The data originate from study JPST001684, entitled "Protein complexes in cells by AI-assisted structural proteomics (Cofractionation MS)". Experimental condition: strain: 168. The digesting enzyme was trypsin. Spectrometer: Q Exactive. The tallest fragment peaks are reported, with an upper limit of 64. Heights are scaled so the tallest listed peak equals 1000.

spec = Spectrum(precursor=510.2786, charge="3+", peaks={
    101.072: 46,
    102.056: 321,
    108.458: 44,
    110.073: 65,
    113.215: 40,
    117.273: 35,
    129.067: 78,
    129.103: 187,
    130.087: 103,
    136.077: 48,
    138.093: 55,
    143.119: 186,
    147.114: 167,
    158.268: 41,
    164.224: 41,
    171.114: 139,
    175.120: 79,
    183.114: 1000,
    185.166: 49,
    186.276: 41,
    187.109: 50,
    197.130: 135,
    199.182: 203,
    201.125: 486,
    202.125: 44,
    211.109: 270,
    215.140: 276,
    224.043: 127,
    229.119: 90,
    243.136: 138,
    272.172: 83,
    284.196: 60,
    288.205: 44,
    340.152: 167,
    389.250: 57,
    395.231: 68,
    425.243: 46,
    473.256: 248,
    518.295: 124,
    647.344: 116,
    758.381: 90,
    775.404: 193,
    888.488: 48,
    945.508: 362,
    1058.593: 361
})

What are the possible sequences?
EVEIIGLQEENKK 0.99

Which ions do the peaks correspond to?
101.072 → Q immonium
102.056 → a1
129.103 → y1-H2O
130.087 → y1-NH3
143.119 → IG-CO internal
147.114 → y1
171.114 → IG internal
201.125 → a2
211.109 → b2-H2O
215.140 → EI-CO internal
229.119 → b2
243.136 → EI internal
340.152 → b3-H2O
389.250 → y3
473.256 → y8^2
518.295 → y4
647.344 → y5
758.381 → y6-NH3
775.404 → y6
888.488 → y7
945.508 → y8
1058.593 → y9

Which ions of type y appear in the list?
y1, y3, y4, y5, y6, y7, y8 and y9.

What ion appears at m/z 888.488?
The peak at m/z 888.488 is assigned to y7, which represents the last 7 residues (LQEENKK), charge 1+.

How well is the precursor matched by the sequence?
The calculated m/z equals 510.2788; accordingly, the error equals -0.3 ppm.